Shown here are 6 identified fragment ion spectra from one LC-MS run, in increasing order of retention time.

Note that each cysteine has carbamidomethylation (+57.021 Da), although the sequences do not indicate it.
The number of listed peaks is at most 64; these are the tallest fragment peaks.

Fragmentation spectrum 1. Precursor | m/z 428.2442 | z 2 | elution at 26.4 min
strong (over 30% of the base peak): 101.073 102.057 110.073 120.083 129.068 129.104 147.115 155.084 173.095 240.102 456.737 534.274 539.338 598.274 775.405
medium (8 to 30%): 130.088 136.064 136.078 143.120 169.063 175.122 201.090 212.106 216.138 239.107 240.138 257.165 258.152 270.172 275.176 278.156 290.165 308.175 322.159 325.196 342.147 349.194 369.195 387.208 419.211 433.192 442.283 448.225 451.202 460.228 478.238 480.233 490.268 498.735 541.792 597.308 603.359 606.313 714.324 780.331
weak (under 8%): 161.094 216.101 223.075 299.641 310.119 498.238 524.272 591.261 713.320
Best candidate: TSQPPIGR
Assignment confidence: good
Close rivals: n/a
Fragment matches:
- y1 +R, 175.122
- y4 +PIG, 442.283
- y5 +P, 539.338
- y5^2, 270.172
- y7-NH3^2, 369.195
- b6-H2O, 606.313
- a2, 161.094

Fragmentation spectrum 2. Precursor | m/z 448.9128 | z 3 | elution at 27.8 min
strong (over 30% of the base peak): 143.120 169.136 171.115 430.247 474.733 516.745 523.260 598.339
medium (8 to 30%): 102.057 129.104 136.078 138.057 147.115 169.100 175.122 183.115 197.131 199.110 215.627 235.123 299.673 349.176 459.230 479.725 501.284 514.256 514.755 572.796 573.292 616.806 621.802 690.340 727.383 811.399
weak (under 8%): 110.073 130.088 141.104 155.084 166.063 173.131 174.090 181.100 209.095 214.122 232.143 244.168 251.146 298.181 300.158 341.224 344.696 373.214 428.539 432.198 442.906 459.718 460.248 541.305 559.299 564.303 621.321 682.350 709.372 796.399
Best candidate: QVADKITESPEK
Assignment confidence: good
Close rivals: n/a
Fragment matches:
- y1 +K, 147.115
- y3 +PE, 373.214
- y4 +S, 460.248
- y6 +TE, 690.340
- y10^2, 559.299
- y1-H2O, 129.104
- y1-NH3, 130.088
- precursor-H2O^3, 442.906
- immonium E, 102.057

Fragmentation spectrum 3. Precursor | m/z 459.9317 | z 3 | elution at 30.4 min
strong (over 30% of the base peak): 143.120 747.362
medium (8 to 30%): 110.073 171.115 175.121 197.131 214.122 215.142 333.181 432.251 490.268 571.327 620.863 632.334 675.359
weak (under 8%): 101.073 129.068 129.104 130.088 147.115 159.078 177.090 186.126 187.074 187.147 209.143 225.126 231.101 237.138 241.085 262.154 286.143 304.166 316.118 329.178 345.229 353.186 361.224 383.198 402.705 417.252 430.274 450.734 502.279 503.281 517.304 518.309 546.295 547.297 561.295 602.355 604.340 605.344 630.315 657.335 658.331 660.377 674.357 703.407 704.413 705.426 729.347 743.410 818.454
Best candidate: HVLERPVSDGIR
Assignment confidence: good
Close rivals: n/a
Fragment matches:
- y1 +R, 175.121
- y3 +GI, 345.229
- y7, 743.410
- y10^2 +LER, 571.327
- y11^2 +V, 620.863
- b2 +HV, 237.138
- a2, 209.143
- immonium H, 110.073

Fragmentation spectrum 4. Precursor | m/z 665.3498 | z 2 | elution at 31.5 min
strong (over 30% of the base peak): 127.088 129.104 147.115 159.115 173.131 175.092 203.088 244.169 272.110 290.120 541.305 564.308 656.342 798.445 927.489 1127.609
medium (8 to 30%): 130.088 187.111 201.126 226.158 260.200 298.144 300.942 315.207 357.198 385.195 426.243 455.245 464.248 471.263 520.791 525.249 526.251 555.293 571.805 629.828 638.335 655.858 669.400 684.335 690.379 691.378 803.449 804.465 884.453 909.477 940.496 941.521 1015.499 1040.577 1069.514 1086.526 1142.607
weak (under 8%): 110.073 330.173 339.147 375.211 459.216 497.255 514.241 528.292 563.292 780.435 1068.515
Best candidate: AMSIEEKPEAPK
Assignment confidence: firm
Close rivals: n/a
Fragment matches:
- y1 +K, 147.115
- y2 +P, 244.169
- y3 +A, 315.207
- y5 +PE, 541.305
- y6 +K, 669.400
- y7 +E, 798.445
- y8 +E, 927.489
- y8^2, 464.248
- y9 +I, 1040.577
- y9^2, 520.791
- y10 +S, 1127.609
- y10^2, 564.308
- y11^2 +M, 629.828
- b2 +AM, 203.088
- b3 +S, 290.120
- b9, 1015.499
- b10 +A, 1086.526
- y1-H2O, 129.104
- y1-NH3, 130.088
- y2-H2O, 226.158
- y4-H2O, 426.243
- y7-H2O, 780.435
- y8-H2O, 909.477
- y8-H2O^2, 455.245
- b3-H2O, 272.110
- b4-H2O, 385.195
- b5-H2O, 514.241
- b10-H2O, 1068.515
- a2, 175.092
- precursor-H2O^2, 656.342
- int(SI-CO), 173.131
- int(SI), 201.126
- int(PEA), 298.144
- int(SIE), 330.173
- int(SIEE), 459.216

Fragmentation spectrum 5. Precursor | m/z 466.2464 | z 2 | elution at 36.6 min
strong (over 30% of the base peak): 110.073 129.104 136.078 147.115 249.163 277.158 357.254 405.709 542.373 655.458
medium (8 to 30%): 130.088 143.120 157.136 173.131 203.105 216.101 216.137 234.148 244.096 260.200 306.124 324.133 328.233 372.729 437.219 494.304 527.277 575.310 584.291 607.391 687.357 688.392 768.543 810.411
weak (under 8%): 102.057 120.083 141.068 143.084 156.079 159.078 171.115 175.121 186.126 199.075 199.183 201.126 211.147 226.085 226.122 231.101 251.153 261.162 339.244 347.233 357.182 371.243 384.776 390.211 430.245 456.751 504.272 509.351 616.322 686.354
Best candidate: NELADEIK
Assignment confidence: good
Close rivals: n/a
Fragment matches:
- y1 +K, 147.115
- y2 +I, 260.200
- y4 +DE, 504.272
- y5 +A, 575.310
- y6 +L, 688.392
- b2 +NE, 244.096
- b3 +L, 357.182
- y1-H2O, 129.104
- y1-NH3, 130.088
- b2-H2O, 226.085
- a2, 216.101
- immonium E, 102.057
Looks chimeric with: ADHLFLSK (2+, m/z 465.76): y2 234.148, b3 324.133, y3 347.233, b4 437.219, y4 494.304, b5 584.291, y5 607.391

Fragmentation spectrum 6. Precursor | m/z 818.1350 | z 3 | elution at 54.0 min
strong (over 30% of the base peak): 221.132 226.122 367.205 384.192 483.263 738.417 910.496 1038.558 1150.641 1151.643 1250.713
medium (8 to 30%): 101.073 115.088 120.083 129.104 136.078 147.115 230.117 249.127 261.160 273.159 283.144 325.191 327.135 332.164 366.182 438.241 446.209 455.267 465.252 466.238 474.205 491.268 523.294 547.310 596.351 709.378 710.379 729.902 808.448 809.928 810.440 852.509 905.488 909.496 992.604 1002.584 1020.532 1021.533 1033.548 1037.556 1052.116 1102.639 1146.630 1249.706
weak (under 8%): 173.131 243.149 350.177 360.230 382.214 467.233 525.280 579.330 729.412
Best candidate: TFTVSNVIQEVNKPTLVIAHNK
Assignment confidence: good
Close rivals: n/a
Fragment matches:
- y1 +K, 147.115
- y2 +N, 261.160
- y9, 992.604
- y15^2, 852.509
- y18^2 +SNV, 1002.584
- y19^2 +V, 1052.116
- y20^2 +T, 1102.639
- b2 +TF, 249.127
- b3 +T, 350.177
- y1-H2O, 129.104
- y2-H2O, 243.149
- b3-H2O, 332.164
- a2, 221.132
- immonium Q, 101.073
- immonium F, 120.083
Looks chimeric with: TGPQVIQTVWGVGYK (2+, m/z 816.96): y3 367.205, b4 384.192, b5 483.263, y5 523.294, b6 596.351, y6 709.378, y7 808.448, y8 909.496, y9 1037.556, y10 1150.641, y11 1249.706

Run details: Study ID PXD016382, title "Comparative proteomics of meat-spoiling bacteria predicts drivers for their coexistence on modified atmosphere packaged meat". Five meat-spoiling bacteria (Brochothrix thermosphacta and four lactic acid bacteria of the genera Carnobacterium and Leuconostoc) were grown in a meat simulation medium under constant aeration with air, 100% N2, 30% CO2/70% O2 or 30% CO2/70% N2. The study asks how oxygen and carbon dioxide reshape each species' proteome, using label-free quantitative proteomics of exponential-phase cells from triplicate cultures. The sample: material: bacterial cells; medium: meat simulation medium; time: exponential growth phase. Enzymatic digestion was performed using trypsin. MS/MS on Q Exactive HF-X, fragmentation by HCD.